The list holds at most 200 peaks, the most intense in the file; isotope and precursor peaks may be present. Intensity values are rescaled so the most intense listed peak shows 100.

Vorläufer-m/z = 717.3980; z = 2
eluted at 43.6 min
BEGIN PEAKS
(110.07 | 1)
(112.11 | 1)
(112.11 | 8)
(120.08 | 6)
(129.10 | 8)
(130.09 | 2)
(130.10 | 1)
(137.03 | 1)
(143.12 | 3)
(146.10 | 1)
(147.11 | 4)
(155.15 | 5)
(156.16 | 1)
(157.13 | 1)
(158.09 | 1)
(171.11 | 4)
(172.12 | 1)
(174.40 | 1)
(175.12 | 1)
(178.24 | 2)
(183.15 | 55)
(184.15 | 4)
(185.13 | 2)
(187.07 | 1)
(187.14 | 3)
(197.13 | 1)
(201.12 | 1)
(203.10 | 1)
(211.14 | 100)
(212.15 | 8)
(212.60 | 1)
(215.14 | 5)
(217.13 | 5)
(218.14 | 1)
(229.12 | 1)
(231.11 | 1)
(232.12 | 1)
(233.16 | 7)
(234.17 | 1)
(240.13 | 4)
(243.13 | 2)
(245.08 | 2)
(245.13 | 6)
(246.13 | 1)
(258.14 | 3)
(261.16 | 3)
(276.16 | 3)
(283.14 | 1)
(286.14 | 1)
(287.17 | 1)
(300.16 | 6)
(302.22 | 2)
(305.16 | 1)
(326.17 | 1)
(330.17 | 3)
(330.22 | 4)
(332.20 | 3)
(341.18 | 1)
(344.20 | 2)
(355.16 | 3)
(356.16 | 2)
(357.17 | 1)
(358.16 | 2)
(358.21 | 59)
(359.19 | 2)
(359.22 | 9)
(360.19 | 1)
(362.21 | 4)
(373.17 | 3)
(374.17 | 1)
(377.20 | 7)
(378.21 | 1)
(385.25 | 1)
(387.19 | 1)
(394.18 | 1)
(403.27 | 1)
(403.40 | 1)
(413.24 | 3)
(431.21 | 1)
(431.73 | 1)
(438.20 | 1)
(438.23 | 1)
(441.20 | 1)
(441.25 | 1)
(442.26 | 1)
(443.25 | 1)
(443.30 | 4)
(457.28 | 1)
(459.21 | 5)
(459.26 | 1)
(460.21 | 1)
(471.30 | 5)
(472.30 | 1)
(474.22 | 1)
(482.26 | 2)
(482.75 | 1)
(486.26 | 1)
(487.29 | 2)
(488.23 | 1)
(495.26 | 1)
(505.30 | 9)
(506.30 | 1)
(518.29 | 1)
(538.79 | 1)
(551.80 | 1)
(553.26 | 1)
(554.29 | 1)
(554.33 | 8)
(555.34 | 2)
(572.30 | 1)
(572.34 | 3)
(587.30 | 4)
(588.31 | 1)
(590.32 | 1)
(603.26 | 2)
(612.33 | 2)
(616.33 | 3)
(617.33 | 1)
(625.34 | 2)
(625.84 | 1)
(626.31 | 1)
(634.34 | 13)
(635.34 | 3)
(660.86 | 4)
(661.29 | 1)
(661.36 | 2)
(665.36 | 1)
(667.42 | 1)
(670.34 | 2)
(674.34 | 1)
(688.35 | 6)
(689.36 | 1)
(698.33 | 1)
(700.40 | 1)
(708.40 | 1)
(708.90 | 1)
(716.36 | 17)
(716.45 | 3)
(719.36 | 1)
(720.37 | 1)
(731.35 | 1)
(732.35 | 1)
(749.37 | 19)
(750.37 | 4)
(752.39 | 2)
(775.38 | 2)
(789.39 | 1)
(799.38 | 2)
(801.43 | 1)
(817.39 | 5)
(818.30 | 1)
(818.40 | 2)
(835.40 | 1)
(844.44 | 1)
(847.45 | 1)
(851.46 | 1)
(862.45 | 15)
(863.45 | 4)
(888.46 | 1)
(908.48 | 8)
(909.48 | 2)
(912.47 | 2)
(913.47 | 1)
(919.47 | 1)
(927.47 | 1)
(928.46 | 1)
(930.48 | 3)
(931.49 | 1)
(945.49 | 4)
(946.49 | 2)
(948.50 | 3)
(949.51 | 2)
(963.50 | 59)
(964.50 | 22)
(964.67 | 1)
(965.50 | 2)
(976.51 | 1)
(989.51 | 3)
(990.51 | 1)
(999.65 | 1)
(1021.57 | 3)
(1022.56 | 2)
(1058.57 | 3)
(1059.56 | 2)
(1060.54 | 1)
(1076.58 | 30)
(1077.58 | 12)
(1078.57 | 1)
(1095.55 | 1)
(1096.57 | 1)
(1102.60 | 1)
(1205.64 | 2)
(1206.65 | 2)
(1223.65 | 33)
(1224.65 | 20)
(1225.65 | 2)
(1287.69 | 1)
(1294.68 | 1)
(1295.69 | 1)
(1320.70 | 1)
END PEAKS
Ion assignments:
112.11,a1+
120.08,imm F
129.10,y1-H2O+
130.09,y1-NH3+
130.10,y1-H2O+ isotope
147.11,y1+
183.15,a2+
184.15,a2+ isotope
187.14,int(IT-CO)
197.13,int(IT-H2O)
201.12,int(ID-CO)
211.14,b2+
212.15,b2+ isotope
215.14,int(IT)
229.12,int(ID)
233.16,int(FI-CO)
234.17,int(FI-CO) isotope
245.08,int(DE)
258.14,y2-H2O+
261.16,int(FI)
276.16,y2+
330.17,int(TID)
330.22,a3+
332.20,int(AFI)
344.20,int(FIT-H2O)
355.16,int(DEK-H2O)
358.16,int(IDE)
358.21,b3+
359.19,y3-H2O+
359.22,b3+ isotope
360.19,y3-H2O+ isotope
362.21,int(FIT)
373.17,int(DEK)
374.17,int(DEK) isotope
377.20,y3+
378.21,y3+ isotope
431.73,y7++
443.25,int(ITID)
443.30,a4+
459.21,int(TIDE)
460.21,int(TIDE) isotope
471.30,b4+
472.30,b4+ isotope
474.22,int(DEKT)
482.26,y8++
482.75,y8++ isotope
486.26,int(IDEK)
487.29,y4-H2O+
488.23,int(EKTE)
505.30,y4+
506.30,y4+ isotope
538.79,y9++
554.33,b5-H2O+
555.34,b5-H2O+ isotope
572.34,b5+
612.33,y10++
616.33,y5-H2O+
617.33,y5-H2O+ isotope
634.34,y5+
635.34,y5+ isotope
667.42,b6-H2O+
708.40,prec-H2O++
708.90,prec-H2O++ isotope
731.35,y6-H2O+
749.37,y6+
750.37,y6+ isotope
844.44,y7-H2O+
862.45,y7+
863.45,y7+ isotope
945.49,y8-H2O+
946.49,y8-H2O+ isotope
963.50,y8+
964.50,y8+ isotope
965.50,y8+ 2nd isotope
1058.57,y9-H2O+
1059.56,y9-NH3+
1076.58,y9+
1077.58,y9+ isotope
1205.64,y10-H2O+
1206.65,y10-H2O+ isotope
1223.65,y10+
1224.65,y10+ isotope
1225.65,y10+ 2nd isotope
1287.69,b11+
1294.68,y11+
1295.69,y11+ isotope
Peptide: [+26.0157]-LAFITIDEKTEK (0.80)
Observed mass: 1432.781 Da

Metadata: Derived from Prevotella intermedia ATCC 25611 = DSM 20706. Sample details: strain: ATCC 25611; medium: brain-heart infusion and tryptic soy broth with hemin, vitamin K and cysteine; time: 24 h growth. Digest: trypsin. Tandem mass spectra were obtained on Orbitrap Fusion Lumos.